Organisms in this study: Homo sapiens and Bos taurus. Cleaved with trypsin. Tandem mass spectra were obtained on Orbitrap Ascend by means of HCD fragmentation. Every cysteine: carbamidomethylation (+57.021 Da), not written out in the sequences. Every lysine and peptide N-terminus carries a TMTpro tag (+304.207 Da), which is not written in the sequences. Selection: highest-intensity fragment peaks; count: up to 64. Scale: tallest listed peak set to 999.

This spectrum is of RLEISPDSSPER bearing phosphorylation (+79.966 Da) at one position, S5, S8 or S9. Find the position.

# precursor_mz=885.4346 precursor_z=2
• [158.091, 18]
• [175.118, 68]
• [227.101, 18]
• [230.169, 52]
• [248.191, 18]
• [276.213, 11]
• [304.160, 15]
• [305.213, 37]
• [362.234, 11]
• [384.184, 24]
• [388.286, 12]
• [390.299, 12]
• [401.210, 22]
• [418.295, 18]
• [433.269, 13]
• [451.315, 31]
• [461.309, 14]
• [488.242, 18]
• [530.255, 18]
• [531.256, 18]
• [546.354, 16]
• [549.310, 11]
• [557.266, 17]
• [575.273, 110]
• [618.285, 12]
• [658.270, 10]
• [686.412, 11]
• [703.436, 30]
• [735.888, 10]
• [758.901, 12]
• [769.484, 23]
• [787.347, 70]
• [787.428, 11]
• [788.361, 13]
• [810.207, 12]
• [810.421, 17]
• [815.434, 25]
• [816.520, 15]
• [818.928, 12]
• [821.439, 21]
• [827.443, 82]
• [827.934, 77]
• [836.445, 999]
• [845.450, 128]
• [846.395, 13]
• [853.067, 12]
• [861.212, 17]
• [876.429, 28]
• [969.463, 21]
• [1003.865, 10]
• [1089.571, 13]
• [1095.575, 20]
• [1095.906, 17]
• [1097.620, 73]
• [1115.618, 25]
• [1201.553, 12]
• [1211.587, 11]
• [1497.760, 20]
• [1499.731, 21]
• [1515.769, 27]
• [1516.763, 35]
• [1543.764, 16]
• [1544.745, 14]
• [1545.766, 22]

Result: site S5, RLEIS[Phospho]PDSSPER. When tested against y5 at 575.273 and y7 at 787.347, the placement at S5 holds and the placement at S8 does not. On the basis of y4 at 488.242, y5 at 575.273 and y7 at 787.347, the site that fits is S5, not S9.

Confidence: very high
Assigned peaks:
* 836.445 = p-H3PO4^2+
* 575.273 = y5
* 1097.620 = b7-H3PO4
* 787.347 = y7
* 175.118 = y1
* 305.213 = intact tag
* 703.436 = b3
* 876.429 = p-H2O^2+
* 384.184 = y3-NH3
* 401.210 = y3
* 969.463 = y9-H3PO4
* 1497.760 = b11-H3PO4
* 227.101 = int(PE)
* 158.091 = y1-NH3
* 488.242 = y4
* 557.266 = y5-H2O
* 304.160 = y2
* 816.520 = b4
* 461.309 = b1
* 549.310 = b7-H3PO4^2+
* 686.412 = b3-NH3
* 1211.587 = y11-H3PO4